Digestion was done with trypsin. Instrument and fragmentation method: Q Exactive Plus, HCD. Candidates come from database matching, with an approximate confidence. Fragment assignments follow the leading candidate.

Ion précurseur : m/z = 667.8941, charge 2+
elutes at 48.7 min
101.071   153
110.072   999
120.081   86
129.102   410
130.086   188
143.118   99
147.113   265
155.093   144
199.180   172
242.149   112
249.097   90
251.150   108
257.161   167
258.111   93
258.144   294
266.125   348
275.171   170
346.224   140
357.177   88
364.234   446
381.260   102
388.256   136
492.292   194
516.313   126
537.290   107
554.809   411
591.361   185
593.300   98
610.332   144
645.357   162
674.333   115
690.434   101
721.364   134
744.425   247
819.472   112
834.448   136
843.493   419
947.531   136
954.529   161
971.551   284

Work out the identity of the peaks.
147.113 y1 | 275.171 y2 | 388.256 y3 | 516.313 y4 | 645.357 y5 | 744.425 y6 | 843.493 y7 | 971.551 y8 | 554.809 y9++ | 364.234 b3 | 492.292 b4 | 591.361 b5 | 690.434 b6 | 819.472 b7 | 947.531 b8 | 129.102 y1-H2O | 130.086 y1-NH3 | 257.161 y2-H2O | 258.144 y2-NH3 | 954.529 y8-NH3 | 346.224 b3-H2O | 199.180 a2 | 242.149 QL internal | 251.150 LH internal | 258.111 EQ internal | 266.125 HQ internal | 357.177 VEQ internal | 101.071 immonium Q | 110.072 immonium H

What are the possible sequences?
LLHQVVEQLQK (99%)

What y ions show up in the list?
y1, y2, y3, y4, y5, y6, y7, y8 and y9.

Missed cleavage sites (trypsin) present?
No.

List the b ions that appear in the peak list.
b3, b4, b5, b6, b7 and b8.